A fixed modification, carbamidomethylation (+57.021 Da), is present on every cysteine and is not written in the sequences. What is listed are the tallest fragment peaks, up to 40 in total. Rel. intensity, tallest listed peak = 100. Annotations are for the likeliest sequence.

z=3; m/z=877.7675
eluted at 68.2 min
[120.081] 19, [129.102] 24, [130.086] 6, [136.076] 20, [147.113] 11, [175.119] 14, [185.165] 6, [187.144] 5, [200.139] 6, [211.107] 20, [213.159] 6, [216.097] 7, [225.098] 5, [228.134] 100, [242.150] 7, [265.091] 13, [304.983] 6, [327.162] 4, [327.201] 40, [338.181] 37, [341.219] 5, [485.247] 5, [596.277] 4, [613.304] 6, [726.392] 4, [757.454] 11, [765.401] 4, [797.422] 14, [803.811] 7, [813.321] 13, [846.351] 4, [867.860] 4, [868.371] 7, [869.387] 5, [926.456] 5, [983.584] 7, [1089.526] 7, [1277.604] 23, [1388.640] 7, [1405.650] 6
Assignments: 147.113 is y1 +K, 485.247 is y4 +NSH, 613.304 is y5 +Q, 726.392 is y6 +L, 797.422 is y7 +A, 926.456 is y8 +E, 1089.526 is y9 +Y, 1277.604 is y11 +ST, 1405.650 is y12 +Q, 228.134 is b2 +VQ, 327.201 is b3 +V, 129.102 is y1-H2O, 130.086 is y1-NH3, 596.277 is y5-NH3, 1388.640 is y12-NH3, 211.107 is b2-NH3, 200.139 is a2, 185.165 is int VL-CO, 213.159 is int VL, 216.097 is int QS, 225.098 is int SH, 242.150 is int LQ, 341.219 is int QVL, 136.076 is imm. Y
Candidate: VQVLQSENNTLQSTYEALQNSHK, probability 0.99
Theoretical neutral mass: 2630.2936 Da
Precursor mass error: -4.9 ppm
Intensity explained: 68%
Cleavages seen: 11 of 22
From protein: LEK1 (Cenpf, Q155P7)
Protein positions: 2566-2588
Residues the ladder does not order: V1-Q2, L4-L11, S13-T14, N20-H22

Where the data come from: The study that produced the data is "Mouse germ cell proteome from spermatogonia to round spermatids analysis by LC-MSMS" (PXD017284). Origin (species): Mus musculus. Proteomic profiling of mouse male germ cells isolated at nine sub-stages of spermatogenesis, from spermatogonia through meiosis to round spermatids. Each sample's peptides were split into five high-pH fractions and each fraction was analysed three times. Conditions of this sample: material: male germ cells; fraction: fraction 3. The proteins had been digested by trypsin. The mass spectrometer used was Q Exactive HF, with HCD as the fragmentation method.